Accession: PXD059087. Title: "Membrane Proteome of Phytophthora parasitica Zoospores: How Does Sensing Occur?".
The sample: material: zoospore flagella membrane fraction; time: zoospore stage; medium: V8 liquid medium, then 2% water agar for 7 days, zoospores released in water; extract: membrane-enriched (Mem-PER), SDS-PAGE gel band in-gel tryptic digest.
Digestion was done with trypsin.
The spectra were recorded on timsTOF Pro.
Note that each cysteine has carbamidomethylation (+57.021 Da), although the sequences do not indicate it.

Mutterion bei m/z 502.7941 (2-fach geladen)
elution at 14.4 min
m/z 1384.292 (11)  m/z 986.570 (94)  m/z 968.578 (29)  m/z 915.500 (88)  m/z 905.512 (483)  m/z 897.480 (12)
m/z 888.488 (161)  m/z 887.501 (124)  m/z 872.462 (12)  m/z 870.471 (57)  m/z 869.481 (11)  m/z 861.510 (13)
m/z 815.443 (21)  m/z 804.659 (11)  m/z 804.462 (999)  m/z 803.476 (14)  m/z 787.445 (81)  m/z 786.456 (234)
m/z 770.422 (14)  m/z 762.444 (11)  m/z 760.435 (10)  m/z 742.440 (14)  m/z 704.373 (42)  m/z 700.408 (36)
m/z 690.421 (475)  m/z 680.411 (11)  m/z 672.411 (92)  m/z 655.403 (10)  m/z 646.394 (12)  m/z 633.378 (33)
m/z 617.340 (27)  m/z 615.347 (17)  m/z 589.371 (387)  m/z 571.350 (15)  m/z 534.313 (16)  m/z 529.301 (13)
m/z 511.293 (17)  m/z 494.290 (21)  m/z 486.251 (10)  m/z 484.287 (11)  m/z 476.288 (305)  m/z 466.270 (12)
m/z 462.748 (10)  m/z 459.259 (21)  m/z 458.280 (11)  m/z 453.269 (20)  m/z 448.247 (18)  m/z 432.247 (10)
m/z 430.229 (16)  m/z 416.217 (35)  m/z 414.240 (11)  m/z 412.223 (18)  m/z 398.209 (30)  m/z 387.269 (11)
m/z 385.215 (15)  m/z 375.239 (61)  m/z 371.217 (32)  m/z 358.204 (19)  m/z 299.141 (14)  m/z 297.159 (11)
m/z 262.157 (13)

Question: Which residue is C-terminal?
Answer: R, arginine.

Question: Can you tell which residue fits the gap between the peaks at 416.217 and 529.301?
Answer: Subtraction gives 113.084, which matches the residue mass of leucine or isoleucine (L/I) (113.084).

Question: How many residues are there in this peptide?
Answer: 9 amino acid residues.

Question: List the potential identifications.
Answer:
- VTNTLTLSR (99%)

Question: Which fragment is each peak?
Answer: 262.157 y2; 375.239 y3; 476.288 y4; 589.371 y5; 690.421 y6; 804.462 y7; 905.512 y8; 416.217 b4; 529.301 b5; 458.280 y4-H2O; 459.259 y4-NH3; 672.411 y6-H2O; 786.456 y7-H2O; 787.445 y7-NH3; 887.501 y8-H2O; 888.488 y8-NH3; 297.159 b3-H2O; 398.209 b4-H2O; 511.293 b5-H2O

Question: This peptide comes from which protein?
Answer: Ca2:Cation Antiporter (CaCA) Family (AM587_10016636, W2JHB8), residues 229 to 237.

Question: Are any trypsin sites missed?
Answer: None present.

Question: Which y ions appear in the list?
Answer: y2, y3, y4, y5, y6, y7 and y8.